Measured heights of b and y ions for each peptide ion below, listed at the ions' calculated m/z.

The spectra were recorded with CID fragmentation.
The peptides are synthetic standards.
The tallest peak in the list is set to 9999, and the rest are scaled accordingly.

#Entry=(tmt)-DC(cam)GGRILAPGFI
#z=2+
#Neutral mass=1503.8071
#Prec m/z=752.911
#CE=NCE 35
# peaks
[279.170, 1053] (y2)
[336.192, 211] (y3)
[345.197, 2632] (b1)
[433.245, 4841] (y4)
[444.732, 1894] (b6++)
[501.274, 3474] (b7++)
[504.282, 1053] (y5)
[505.228, 842] (b2)
[536.792, 7577] (b8++)
[562.249, 526] (b3)
[585.319, 1473] (b9++)
[613.829, 5580] (b10++)
[617.366, 211] (y6)
[619.271, 421] (b4)
[687.364, 9999] (b11++)
[730.450, 737] (y7)
[775.372, 842] (b5)
[886.551, 421] (y8)
[888.456, 737] (b6)
[943.572, 526] (y9)
[1000.594, 1368] (y10)
[1001.540, 3264] (b7)
[1072.577, 9159] (b8)
[1160.625, 4316] (y11)
[1226.651, 737] (b10)
[1373.720, 211] (b11)

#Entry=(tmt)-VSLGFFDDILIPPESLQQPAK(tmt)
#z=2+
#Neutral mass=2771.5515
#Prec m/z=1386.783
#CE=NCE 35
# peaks
[529.355, 100] (b3)
[544.366, 800] (y3)
[586.376, 200] (b4)
[672.424, 100] (y4)
[733.445, 300] (b5)
[800.483, 100] (y5)
[880.513, 200] (b6)
[995.540, 1400] (b7)
[1000.599, 300] (y7)
[1110.567, 2500] (b8)
[1129.641, 200] (y8)
[1223.651, 1600] (b9)
[1226.694, 300] (y9)
[1323.747, 9999] (y10)
[1336.735, 4099] (b10)
[1436.831, 500] (y11)
[1449.819, 8100] (b11)
[1549.915, 400] (y12)
[1662.999, 400] (y13)
[1778.026, 300] (y14)

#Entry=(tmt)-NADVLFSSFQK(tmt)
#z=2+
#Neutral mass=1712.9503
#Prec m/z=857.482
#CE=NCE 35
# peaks
[344.213, 1300] (b1)
[376.276, 1600] (y1)
[415.250, 1000] (b2)
[486.771, 100] (y6++)
[504.334, 1000] (y2)
[530.277, 9999] (b3)
[629.346, 3701] (b4)
[651.403, 1100] (y3)
[738.435, 1899] (y4)
[742.430, 4099] (b5)
[825.467, 3999] (y5)
[889.498, 1999] (b6)
[972.535, 4099] (y6)
[976.530, 1000] (b7)
[1063.562, 500] (b8)
[1085.619, 3501] (y7)
[1184.688, 5400] (y8)
[1210.631, 300] (b9)
[1299.715, 1300] (y9)
[1338.689, 900] (b10)
[1370.752, 900] (y10)

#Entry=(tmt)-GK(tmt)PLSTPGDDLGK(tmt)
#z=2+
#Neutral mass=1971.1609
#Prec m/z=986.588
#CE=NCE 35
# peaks
[287.192, 100] (b1)
[376.276, 1400] (y1)
[433.297, 1700] (y2)
[521.837, 100] (b6++)
[546.381, 9999] (y3)
[616.340, 3000] (y10++)
[644.450, 7099] (b2)
[656.387, 1400] (b9++)
[661.408, 8700] (y4)
[713.901, 1400] (b10++)
[741.502, 200] (b3)
[770.443, 400] (b11++)
[776.435, 400] (y5)
[798.953, 300] (b12++)
[833.457, 600] (y6)
[843.496, 600] (y12++)
[854.586, 2199] (b4)
[930.509, 9101] (y7)
[941.618, 2300] (b5)
[1031.557, 1700] (y8)
[1042.666, 4599] (b6)
[1118.589, 2099] (y9)
[1196.740, 400] (b8)
[1231.673, 300] (y10)
[1311.767, 7597] (b9)
[1328.726, 7597] (y11)
[1426.794, 7099] (b10)
[1539.878, 700] (b11)
[1596.900, 500] (b12)

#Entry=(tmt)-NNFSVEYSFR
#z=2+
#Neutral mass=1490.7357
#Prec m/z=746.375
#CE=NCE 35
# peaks
[322.187, 500] (y2)
[344.213, 1400] (b1)
[409.219, 400] (y3)
[458.256, 1700] (b2)
[572.283, 8598] (y4)
[605.324, 2099] (b3)
[692.357, 2800] (b4)
[701.325, 1300] (y5)
[791.425, 3501] (b5)
[800.394, 1000] (y6)
[887.426, 2800] (y7)
[920.468, 9999] (b6)
[1034.494, 1800] (y8)
[1083.531, 2199] (b7)
[1148.537, 2099] (y9)
[1170.563, 1800] (b8)
[1317.631, 1500] (b9)

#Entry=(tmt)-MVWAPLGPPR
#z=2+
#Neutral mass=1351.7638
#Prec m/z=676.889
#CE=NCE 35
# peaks
[272.172, 100] (y2)
[361.211, 6801] (b1)
[369.224, 500] (y3)
[426.246, 1100] (y4)
[460.279, 5698] (b2)
[539.330, 300] (y5)
[636.383, 6298] (y6)
[646.358, 4799] (b3)
[707.420, 3899] (y7)
[717.396, 7402] (b4)
[814.448, 500] (b5)
[893.499, 9999] (y8)
[927.532, 2199] (b6)
[984.554, 4399] (b7)
[992.568, 7299] (y9)
[1081.607, 100] (b8)
[1178.659, 200] (b9)

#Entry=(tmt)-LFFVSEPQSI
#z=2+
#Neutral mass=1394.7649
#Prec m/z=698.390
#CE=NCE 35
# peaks
[219.134, 200] (y2)
[343.254, 400] (b1)
[444.245, 6699] (y4)
[490.323, 400] (b2)
[573.288, 600] (y5)
[637.391, 500] (b3)
[660.320, 1999] (y6)
[736.460, 2700] (b4)
[759.388, 300] (y7)
[823.492, 800] (b5)
[906.457, 300] (y8)
[952.534, 9999] (b6)
[1053.525, 500] (y9)
[1177.646, 800] (b8)

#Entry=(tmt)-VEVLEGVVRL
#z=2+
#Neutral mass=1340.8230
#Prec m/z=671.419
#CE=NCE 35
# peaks
[272.184, 100] (y5++)
[288.203, 200] (y2)
[329.239, 1999] (b1)
[387.271, 300] (y3)
[442.782, 200] (y8++)
[458.281, 3899] (b2)
[486.340, 200] (y4)
[543.361, 8100] (y5)
[557.350, 4199] (b3)
[605.871, 9999] (b9++)
[785.488, 1800] (y7)
[799.476, 6801] (b5)
[856.498, 2700] (b6)
[884.556, 2900] (y8)
[955.566, 2900] (b7)
[1013.599, 3999] (y9)
[1054.635, 1500] (b8)